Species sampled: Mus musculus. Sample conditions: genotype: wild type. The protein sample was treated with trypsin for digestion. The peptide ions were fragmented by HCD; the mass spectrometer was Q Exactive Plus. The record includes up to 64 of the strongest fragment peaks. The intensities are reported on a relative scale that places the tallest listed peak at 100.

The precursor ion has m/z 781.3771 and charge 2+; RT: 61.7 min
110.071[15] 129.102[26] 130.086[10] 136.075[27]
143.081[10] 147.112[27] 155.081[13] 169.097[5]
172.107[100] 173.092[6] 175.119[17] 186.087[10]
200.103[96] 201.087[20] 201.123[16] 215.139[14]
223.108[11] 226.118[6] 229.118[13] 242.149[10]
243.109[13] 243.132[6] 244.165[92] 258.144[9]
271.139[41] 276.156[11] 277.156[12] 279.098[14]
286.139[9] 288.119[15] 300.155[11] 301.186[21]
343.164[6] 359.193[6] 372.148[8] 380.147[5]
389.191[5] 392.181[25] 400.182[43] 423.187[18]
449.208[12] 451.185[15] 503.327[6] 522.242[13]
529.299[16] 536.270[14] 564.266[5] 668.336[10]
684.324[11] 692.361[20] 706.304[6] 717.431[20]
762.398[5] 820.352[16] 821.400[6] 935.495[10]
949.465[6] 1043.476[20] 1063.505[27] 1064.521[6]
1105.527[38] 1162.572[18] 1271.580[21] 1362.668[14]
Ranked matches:
1. [Carbamidomethyl]-AAAEVNQEYGLDPK, 0.70
2. other, 0.30
Precursor neutral mass: 1560.740 Da
Identified fragments: 147.112 (y1); 244.165 (y2); 359.193 (y3); 529.299 (y5); 692.361 (y6); 821.400 (y7); 949.465 (y8); 1063.505 (y9); 1162.572 (y10); 200.103 (b2); 271.139 (b3); 400.182 (b4); 129.102 (y1-H2O); 130.086 (y1-NH3); 172.107 (a2); 143.081 (int. AA); 173.092 (int. AE-CO); 201.087 (int. AE); 201.123 (int. EV-CO); 229.118 (int. EV); 243.109 (int. NQ); 286.139 (int. GLD); 300.155 (int. AEV); 372.148 (int. NQE); 136.075 (imm. Y)